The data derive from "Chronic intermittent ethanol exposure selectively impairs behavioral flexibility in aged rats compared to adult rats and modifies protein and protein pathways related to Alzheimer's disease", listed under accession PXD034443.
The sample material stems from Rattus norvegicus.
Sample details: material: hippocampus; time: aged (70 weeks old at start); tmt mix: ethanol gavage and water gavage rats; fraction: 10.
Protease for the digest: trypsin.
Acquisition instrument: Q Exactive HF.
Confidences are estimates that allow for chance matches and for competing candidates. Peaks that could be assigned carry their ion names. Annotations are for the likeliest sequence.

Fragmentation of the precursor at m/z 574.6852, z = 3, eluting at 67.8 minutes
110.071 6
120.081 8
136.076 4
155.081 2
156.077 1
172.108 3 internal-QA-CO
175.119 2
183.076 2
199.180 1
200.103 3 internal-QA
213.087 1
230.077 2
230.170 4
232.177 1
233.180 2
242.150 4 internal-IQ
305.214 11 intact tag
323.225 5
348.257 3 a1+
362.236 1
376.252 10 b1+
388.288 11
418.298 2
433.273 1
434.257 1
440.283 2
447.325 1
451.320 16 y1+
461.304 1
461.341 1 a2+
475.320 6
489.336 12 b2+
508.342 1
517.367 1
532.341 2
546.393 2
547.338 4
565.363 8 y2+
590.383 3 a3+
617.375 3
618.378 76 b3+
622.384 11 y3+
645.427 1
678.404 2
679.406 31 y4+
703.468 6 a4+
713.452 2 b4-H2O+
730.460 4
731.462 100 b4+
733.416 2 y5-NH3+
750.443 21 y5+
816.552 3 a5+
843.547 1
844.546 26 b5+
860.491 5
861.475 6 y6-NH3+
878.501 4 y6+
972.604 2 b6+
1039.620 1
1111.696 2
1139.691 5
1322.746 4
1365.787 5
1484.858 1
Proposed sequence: (+304.21)-AIELIQAGGNK(+304.21), confident
PTMs: a TMTpro tag on the N-terminus and a TMTpro tag on K11 | Monoisotopic mass: 1721.0333 Da | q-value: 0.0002 | Precursor neutral mass: 1721.034 Da